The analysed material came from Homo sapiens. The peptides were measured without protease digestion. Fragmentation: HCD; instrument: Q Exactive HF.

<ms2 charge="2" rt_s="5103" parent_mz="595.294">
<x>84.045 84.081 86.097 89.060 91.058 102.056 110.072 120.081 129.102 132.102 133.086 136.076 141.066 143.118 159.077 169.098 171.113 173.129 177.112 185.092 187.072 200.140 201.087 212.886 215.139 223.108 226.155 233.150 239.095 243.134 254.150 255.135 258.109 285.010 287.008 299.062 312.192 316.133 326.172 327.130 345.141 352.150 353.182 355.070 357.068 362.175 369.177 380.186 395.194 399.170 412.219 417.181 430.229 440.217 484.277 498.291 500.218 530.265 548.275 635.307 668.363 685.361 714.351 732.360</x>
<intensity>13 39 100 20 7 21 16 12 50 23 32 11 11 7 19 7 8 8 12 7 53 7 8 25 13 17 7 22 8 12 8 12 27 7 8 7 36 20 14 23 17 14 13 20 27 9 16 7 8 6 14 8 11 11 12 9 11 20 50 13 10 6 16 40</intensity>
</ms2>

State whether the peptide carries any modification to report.
Yes, list oxidation on M10.

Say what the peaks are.
- L/I immonium, 86.097
- b2, 187.072
- y5, 548.275
- y7, 732.360
- b3, 258.109
- y1, 132.102
- b4-H2O, 327.130
- y2, 233.150
- E immonium, 102.056
- internal PAM[Oxidation], 316.133
- y5-H2O, 530.265
- a2, 159.077
- b4, 345.141
- y7-H2O, 714.351
- E-H2O immonium, 84.045
- internal PSPA, 353.182
- y2-H2O, 215.139
- y6, 635.307
- y5-CH4SO, 484.277
- internal PSPAM[Oxidation], 500.218
- b5-H2O, 440.217
- y7-CH4SO, 668.363
- y3-H2O, 362.175
- internal EA, 201.087
- internal PAM[Oxidation]T, 417.181
- internal PS, 185.092
- y3, 380.186
- internal PA, 169.098

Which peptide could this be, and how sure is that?
GEASLPSPAM[Oxidation]TL [confident, 99%]

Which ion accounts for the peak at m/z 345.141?
It is b4 at m/z 345.141: the first 4 residues (GEAS), charge 1+.

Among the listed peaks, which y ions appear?
y1, y2, y3, y5, y6 and y7.

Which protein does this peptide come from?
Putative monooxygenase p33MONOX (KIAA1191, Q96A73), residues 73 to 84.

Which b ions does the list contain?
b2, b3 and b4.